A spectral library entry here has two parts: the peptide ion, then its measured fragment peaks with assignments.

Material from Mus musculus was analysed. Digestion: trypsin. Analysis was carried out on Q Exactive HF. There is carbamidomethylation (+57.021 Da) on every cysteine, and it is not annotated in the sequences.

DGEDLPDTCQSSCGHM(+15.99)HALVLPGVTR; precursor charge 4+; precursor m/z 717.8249
101.071; 6% Q immonium | 102.055; 23% E immonium | 110.072; 6% H immonium | 127.050; 6% | 129.102; 10% | 134.993; 7% | 136.076; 19% | 145.061; 7% a2
173.055; 16% b2 | 185.164; 30% LV-CO internal | 201.124; 19% VT internal | 213.087; 10% PD internal | 213.159; 54% LV internal | 214.698; 8% | 214.712; 20% | 214.724; 8%
245.077; 12% ED internal | 265.158; 10% y5^2 | 302.098; 28% b3 | 303.947; 6% | 399.114; 22% b4-H2O | 417.125; 49% b4 | 502.214; 11% a5 | 529.310; 36% y5
530.208; 7% b5 | 531.826; 7% y10^2 | 592.231; 43% | 600.346; 12% | 621.996; 6% | 642.392; 12% y6 | 699.411; 12% | 708.251; 7%
709.662; 8% y19^3 | 741.460; 8% y7 | 753.365; 8% | 759.027; 29% | 774.353; 9% | 775.024; 21% | 780.361; 100% y21^3 | 784.436; 7%
799.809; 8% | 818.057; 8% y22^3 | 818.719; 7% | 820.340; 9% | 825.914; 10% y15^2 | 849.344; 9% | 854.544; 19% y8 | 869.420; 8% y16^2
869.930; 12% | 907.372; 10% | 924.945; 10% y17-NH3^2 | 925.575; 7% y9 | 1013.972; 9% | 1109.430; 32% | 1222.512; 18%
Match probability: 99%

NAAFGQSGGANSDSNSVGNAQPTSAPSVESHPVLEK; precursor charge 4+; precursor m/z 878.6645
101.071; 8% Q immonium | 120.081; 6% F immonium | 147.113; 5% y1 | 158.092; 12% a2 | 171.113; 4% PT-CO internal | 172.072; 12% GN internal | 186.087; 47% b2 | 199.108; 7% PT internal
200.103; 7% AQ internal | 202.082; 5% NS internal | 229.130; 11% a3 | 240.098; 4% b3-NH3 | 243.109; 20% GAN internal | 257.124; 52% b3 | 260.135; 7% | 268.129; 8% PTS-H2O internal
286.139; 6% PTS internal | 314.146; 7% NAQ internal | 333.155; 5% FGQ internal | 339.166; 13% | 354.141; 6% ESH internal | 357.176; 16% PTSA internal | 371.167; 8% GNAQ internal | 379.161; 6%
387.163; 4% b4-NH3 | 389.238; 7% y3 | 404.193; 17% b4 | 450.198; 5% | 461.213; 4% b5 | 526.611; 9% y15^3 | 563.295; 5% | 572.244; 6% b6-NH3
585.361; 23% y5 | 589.272; 9% b6 | 611.327; 27% y11^2 | 637.292; 4% PSVESH internal | 646.846; 9% y12^2 | 659.275; 4% b7-NH3 | 676.305; 8% b7 | 690.362; 9% y13^2
722.420; 5% y6 | 724.296; 12% | 733.299; 7% | 740.885; 7% y14^2 | 780.403; 10% y15-H2O^2 | 789.412; 100% y15^2 | 809.450; 7% y7 | 844.437; 16% y16-H2O^2
844.935; 22% y16-NH3^2 | 853.440; 6% y16^2 | 861.391; 5% b10 | 938.493; 10% y8 | 946.487; 5% | 965.977; 6% y19-NH3^2 | 974.493; 19% y19^2 | 993.461; 6%
1124.593; 5% y10 | 1177.485; 4% b13 | 1218.497; 4% | 1221.648; 71% y11 | 1292.685; 10% y12 | 1379.717; 9% y13 | 1447.587; 5% b16-H2O | 1577.818; 29% y15
Match probability: 99%

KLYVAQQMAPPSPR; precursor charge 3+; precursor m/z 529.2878
100.113; 4% | 101.071; 16% Q immonium | 104.053; 20% M immonium | 110.071; 1% | 120.081; 2% | 129.066; 5% | 129.102; 11% | 131.118; 2%
136.076; 7% Y immonium | 141.102; 1% AP-CO internal | 147.113; 2% | 155.118; 1% | 169.097; 1% AP internal | 175.119; 4% y1 | 195.113; 1% PP internal | 200.103; 4% AQ internal
212.139; 6% | 228.632; 1% y4^2 | 230.150; 4% | 242.150; 5% | 255.145; 4% y2-NH3 | 257.125; 4% QQ internal | 272.172; 3% y2 | 277.158; 30% y5^2
311.135; 2% | 328.161; 4% AQQ internal | 352.209; 4% b6^2 | 355.142; 2% | 357.158; 2% | 359.203; 2% y3 | 360.724; 4% | 385.116; 7%
397.207; 1% | 403.126; 1% | 405.249; 2% b3 | 416.239; 3% b7^2 | 433.220; 1% y8-H2O^2 | 435.246; 1% | 435.775; 1% | 456.256; 28% y4
459.201; 1% AQQM internal | 493.278; 3% | 504.318; 9% b4 | 536.281; 6% y5-NH3 | 553.309; 100% y5 | 554.265; 1% | 575.355; 13% b5 | 590.291; 2%
592.380; 4% | 624.347; 23% y6 | 686.387; 1% b6-NH3 | 702.388; 3% | 703.414; 12% b6 | 720.436; 1% | 755.386; 11% y7 | 804.482; 1%
813.462; 2% b7-H2O | 814.444; 4% b7-NH3 | 815.471; 7% | 831.471; 21% b7 | 883.444; 2% y8 | 945.485; 1% b8-NH3 | 962.511; 5% b8 | 1033.556; 1% b9
Match probability: 99%